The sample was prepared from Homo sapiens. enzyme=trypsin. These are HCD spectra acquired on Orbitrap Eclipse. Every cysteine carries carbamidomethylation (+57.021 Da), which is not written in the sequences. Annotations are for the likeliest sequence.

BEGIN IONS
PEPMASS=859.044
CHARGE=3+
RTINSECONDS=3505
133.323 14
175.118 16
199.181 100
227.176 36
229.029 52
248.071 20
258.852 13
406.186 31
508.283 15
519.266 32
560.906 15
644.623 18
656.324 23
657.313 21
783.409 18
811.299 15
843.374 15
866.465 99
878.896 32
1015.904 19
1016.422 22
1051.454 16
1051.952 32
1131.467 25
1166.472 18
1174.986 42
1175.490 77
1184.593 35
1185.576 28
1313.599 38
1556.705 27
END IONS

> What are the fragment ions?
* 175.12 = y1+
* 406.19 = y3+
* 519.27 = y4+
* 656.32 = y5+
* 866.47 = y7+
* 1313.60 = y11+
* 657.31 = y11++
* 1556.71 = y13+
* 843.37 = y14++
* 878.90 = y15++
* 1051.45 = y18++
* 1131.47 = y19++
* 1174.99 = y20++
* 227.18 = b2+
* 1166.47 = y20-NH3++
* 199.18 = a2+
* 248.07 = int. SC
* 1051.95 = y18++ 13C
* 1175.49 = y20++ 13C

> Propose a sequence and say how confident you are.
  IISCANCAENEEGCTPLHLACR, very strong

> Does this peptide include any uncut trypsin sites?
No site was missed.

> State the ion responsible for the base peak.
The ion observed at m/z 199.181 is a2+. It represents the first 2 residues (II), charge 1+, minus CO.

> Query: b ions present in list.
b2.

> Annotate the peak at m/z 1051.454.
You are looking at y18++ at m/z 1051.454, which corresponds to the last 18 residues (ANCAENEEGCTPLHLACR), charge 2+.